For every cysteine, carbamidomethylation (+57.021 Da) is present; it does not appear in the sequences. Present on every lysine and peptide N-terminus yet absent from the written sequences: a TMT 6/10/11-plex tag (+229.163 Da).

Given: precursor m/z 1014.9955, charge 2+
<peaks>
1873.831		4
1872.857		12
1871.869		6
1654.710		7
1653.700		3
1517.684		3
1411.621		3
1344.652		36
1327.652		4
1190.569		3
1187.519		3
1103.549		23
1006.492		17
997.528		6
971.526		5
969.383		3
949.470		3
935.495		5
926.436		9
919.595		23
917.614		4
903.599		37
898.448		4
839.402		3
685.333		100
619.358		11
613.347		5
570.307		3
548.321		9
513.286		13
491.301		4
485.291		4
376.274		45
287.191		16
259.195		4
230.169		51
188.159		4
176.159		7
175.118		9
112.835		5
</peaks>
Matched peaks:
685.333,b(5)
230.169,whole tag
376.274,y(1)
1344.652,y(13)
1103.549,y(10)
1006.492,y(9)
287.191,b(1)
513.286,b(3)
619.358,y(4)
926.436,b(8)
548.321,y(3)
898.448,a(8)
485.291,a(3)
491.301,y(2)
259.195,a(1)
1190.569,y(11)
570.307,b(4)
1653.700,b(17)
839.402,b(7)
949.470,y(8)
Candidate: GPEGDPGSPGGSGEAGDK
Estimated confidence: almost certain, 99%
Chemical formula: C78[13C]8H135N21[15N]2O33 | Monoisotopic mass: 2027.9802 Da | Bonds covered: 12 of 17 | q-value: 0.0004 | Source protein: Fibrillar collagen NC1 domain-containing protein (NEMVEDRAFT_v1g205652, A7S288) | Species: Nematostella vectensis | Measured neutral mass: 2027.976 Da | Order not fixed by the main ion series: P2-E3, P6-G7, G11-E14

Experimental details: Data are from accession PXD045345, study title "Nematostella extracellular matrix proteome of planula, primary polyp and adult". This one is from Nematostella vectensis. The sample: material: decellularized mesoglea (extracellular matrix). Peptides were produced with trypsin as the protease. Mass spectrometer: Q Exactive.